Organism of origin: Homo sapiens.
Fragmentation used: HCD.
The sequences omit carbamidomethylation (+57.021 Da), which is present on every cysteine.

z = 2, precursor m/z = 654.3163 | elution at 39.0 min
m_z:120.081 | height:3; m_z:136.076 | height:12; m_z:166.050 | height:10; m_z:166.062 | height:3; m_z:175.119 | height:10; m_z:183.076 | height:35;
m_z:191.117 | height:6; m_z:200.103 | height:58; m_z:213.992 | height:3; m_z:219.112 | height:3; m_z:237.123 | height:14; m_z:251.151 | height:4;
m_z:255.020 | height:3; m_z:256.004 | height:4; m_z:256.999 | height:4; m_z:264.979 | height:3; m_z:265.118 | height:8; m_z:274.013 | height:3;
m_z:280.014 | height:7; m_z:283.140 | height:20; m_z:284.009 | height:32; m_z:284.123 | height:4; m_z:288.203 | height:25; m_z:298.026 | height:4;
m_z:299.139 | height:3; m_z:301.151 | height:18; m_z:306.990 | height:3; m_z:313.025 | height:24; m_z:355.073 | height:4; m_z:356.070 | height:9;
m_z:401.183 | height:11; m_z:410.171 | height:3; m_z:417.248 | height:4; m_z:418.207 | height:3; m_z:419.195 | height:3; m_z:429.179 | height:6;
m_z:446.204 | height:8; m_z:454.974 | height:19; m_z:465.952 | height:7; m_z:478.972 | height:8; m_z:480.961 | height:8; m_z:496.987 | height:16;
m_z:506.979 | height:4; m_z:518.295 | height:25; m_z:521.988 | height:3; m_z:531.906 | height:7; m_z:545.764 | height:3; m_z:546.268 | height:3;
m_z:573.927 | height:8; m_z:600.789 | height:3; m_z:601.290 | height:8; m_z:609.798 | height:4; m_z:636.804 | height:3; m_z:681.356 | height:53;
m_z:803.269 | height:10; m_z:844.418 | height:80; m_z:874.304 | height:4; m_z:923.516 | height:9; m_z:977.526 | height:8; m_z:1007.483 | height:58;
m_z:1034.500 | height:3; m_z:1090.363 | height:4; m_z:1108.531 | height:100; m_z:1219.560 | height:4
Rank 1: AQTYYYTEIR
Certainty: 0.99
Precursor mass error: -1.0 ppm; From protein: Trafficking protein particle complex subunit 11 (TRAPPC11, Q7Z392); Taxon: Homo sapiens; Measured neutral mass: 1306.618 Da; Order taken from the database: A1-Q2
Interpreted peaks: y1 = 175.119 | y2 = 288.203 | y3 = 417.248 | y4 = 518.295 | y5 = 681.356 | y6 = 844.418 | y7 = 1007.483 | y8 = 1108.531 | b2 = 200.103 | b3 = 301.151 | y8-H2O++ = 545.764 | y9-NH3 = 1219.560 | y9-H2O++ = 609.798 | b2-NH3 = 183.076 | b3-H2O = 283.140 | b3-NH3 = 284.123 | b4-H2O = 446.204 | int TY-CO = 237.123 | int TY = 265.118 | imm(Y) = 136.076 | y8-H2O++ isotope = 546.268